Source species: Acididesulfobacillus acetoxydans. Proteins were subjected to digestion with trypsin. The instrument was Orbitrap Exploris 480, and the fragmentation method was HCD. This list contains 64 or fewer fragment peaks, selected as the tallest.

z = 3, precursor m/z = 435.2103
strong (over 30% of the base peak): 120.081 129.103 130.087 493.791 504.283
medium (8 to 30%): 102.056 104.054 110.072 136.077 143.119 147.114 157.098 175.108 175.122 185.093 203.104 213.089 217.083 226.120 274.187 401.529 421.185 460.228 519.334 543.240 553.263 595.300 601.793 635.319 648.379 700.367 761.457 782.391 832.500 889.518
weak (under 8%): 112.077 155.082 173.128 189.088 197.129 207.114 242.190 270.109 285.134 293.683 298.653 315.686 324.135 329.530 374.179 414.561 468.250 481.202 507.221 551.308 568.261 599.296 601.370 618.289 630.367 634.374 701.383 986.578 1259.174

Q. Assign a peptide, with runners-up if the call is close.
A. TPDAHFMTEVR
Match probability: 0.99

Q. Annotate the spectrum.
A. Imm-E = 102.056, Imm-M = 104.054, Imm-H = 110.072, Imm-F = 120.081, y1 = 175.122, y2 = 274.187, internal DAH = 324.135, y10^3 = 401.529, internal PDAH = 421.185, y7^2 = 460.228, y4 = 504.283, y9^2 = 553.263, y10^2 = 601.793, y5-NH3 = 618.289, y5 = 635.319, y6 = 782.391